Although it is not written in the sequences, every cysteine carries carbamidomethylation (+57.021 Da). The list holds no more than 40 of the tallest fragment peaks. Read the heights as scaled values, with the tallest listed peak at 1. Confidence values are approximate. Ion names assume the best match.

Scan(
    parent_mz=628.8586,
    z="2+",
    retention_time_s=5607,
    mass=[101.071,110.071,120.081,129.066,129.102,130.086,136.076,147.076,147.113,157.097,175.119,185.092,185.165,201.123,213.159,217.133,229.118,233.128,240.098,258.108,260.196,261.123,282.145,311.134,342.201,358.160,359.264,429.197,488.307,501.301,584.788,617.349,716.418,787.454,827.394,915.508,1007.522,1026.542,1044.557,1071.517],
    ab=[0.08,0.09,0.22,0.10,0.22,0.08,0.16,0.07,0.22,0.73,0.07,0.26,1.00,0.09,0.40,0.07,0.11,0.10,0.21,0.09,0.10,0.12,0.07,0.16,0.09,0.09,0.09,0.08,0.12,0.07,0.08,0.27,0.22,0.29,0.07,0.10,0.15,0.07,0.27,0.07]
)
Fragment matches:
147.11: y1
260.20: y2
359.26: y3
488.31: y4
617.35: y5
716.42: y6
787.45: y7
915.51: y8
1044.56: y9
213.16: b2
342.20: b3
129.10: y1-H2O
130.09: y1-NH3
1026.54: y9-H2O
185.17: a2
201.12: int VE-CO
229.12: int VE
240.10: int EQ-H2O
258.11: int EQ
358.16: int VEE
429.20: int AVEE
101.07: immonium Q
Shortlist:
#1 LVEQAVEEVLK, very strong, 99%
Precursor mass error: +0.2 ppm
Intensity explained: 61%
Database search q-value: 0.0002
Protein's organism: Dicentrarchus labrax

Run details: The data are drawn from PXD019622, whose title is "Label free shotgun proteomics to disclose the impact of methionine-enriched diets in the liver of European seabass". Organism(s): Dicentrarchus labrax. Experimental condition: material: liver; time: 85 days of feeding. Enzymatic digestion was performed using trypsin. MS used: Q Exactive.